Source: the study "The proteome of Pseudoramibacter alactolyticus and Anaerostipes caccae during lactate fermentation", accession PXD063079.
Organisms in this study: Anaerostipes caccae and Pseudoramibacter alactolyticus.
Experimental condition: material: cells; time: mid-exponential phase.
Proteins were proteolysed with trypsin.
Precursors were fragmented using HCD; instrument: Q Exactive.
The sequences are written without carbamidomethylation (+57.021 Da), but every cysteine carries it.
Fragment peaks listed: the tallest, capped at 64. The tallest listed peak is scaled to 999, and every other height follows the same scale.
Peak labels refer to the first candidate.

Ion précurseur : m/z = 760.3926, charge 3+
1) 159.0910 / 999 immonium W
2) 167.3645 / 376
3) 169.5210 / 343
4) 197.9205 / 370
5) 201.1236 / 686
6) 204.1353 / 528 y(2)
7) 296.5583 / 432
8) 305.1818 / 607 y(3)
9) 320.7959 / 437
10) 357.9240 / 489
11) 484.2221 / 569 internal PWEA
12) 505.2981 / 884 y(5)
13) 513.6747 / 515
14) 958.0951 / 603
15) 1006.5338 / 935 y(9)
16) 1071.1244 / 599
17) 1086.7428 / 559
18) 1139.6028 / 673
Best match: LTYPWEALADLSDWIVTTGK
Estimated probability: 60%